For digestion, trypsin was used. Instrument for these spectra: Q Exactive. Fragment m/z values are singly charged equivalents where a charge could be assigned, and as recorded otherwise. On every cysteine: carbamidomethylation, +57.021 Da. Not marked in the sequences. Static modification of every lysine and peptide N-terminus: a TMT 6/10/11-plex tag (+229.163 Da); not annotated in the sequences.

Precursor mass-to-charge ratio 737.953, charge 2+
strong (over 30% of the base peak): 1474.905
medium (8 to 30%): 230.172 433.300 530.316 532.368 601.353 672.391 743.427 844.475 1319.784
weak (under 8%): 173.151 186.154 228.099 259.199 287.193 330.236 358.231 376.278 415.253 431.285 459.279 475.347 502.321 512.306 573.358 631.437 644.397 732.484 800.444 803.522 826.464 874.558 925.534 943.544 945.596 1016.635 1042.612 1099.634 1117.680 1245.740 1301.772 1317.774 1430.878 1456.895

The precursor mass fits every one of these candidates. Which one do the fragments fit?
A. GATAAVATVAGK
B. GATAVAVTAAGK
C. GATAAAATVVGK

C, namely GATAAAATVVGK. For the b and y ions, the match counts are 13 for A, 11 for B and 21 for C.

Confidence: 99%
Matched peaks: 230.172 -> cleaved tag, 259.199 -> a1, 287.193 -> b1, 330.236 -> a2, 358.231 -> b2, 376.278 -> y1, 431.285 -> a3, 433.300 -> y2, 459.279 -> b3, 502.321 -> a4, 512.306 -> b4-H2O, 530.316 -> b4, 532.368 -> y3, 573.358 -> a5, 601.353 -> b5, 631.437 -> y4, 644.397 -> a6, 672.391 -> b6, 732.484 -> y5, 743.427 -> b7, 803.522 -> y6, 826.464 -> b8-H2O, 844.475 -> b8, 874.558 -> y7, 925.534 -> b9-H2O, 943.544 -> b9, 945.596 -> y8, 1016.635 -> y9, 1042.612 -> b10, 1099.634 -> b11, 1117.680 -> y10, 1474.905 -> precursor